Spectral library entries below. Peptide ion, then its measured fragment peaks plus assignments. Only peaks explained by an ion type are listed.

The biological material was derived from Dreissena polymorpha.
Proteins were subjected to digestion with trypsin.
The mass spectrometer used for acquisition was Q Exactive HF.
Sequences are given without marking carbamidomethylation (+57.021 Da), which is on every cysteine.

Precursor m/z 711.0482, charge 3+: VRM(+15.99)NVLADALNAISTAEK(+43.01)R
175.12	822	y1
258.11	147	internal ADA
299.17	133	internal ALN
346.22	212	y2
458.24	304	b8(2+)
493.76	380	b9(2+)
616.32	276	b5
630.32	137	y5-17
642.84	277	b12(2+)
647.34	374	y5
717.35	438	y6-17
729.40	261	b6
734.38	999	y6
800.44	136	b7
830.42	352	y7-17
847.46	342	y7
851.47	271	b8-64
901.46	127	y8-17
915.47	590	b8
918.49	142	y8
986.50	774	b9
1032.54	134	y9
1099.58	144	b10
Chance of being right: 0.90